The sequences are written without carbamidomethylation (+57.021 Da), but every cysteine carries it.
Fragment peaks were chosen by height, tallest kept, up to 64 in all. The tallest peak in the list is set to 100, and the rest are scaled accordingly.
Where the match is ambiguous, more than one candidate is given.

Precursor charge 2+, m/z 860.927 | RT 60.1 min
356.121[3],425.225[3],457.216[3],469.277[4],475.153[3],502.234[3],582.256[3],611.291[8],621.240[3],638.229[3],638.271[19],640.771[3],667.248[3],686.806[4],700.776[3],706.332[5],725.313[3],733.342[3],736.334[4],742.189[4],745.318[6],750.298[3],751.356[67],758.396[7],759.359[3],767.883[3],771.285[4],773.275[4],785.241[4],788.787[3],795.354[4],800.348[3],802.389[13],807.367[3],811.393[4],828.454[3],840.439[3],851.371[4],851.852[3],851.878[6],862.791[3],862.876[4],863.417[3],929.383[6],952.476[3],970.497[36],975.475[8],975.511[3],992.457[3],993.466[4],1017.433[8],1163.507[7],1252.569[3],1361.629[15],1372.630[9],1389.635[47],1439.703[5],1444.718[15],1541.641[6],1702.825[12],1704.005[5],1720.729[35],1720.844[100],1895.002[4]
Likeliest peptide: WGEQHIPGSPYHITV
Confidence: 99%
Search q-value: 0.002
Residues the ladder does not order: G2-H5, P7-S9, P10-Y11, I13-T14
Fragment assignments: y4 (469.28), y9 (970.50), y14^2 (767.88), b5 (638.27), b6 (751.36), b9 (992.46), b11 (1252.57), b12 (1389.64), b14^2 (802.39), y9-H2O (952.48), y14-NH3^2 (759.36), b5-NH3 (621.24), b6-H2O (733.34), b12-NH3 (1372.63), b12-NH3^2 (686.81), a12 (1361.63), p (1720.84), b9 isotope (993.47)

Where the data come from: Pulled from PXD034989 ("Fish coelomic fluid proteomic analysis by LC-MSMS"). The peptides result from digestion with trypsin. Instrument | timsTOF Pro.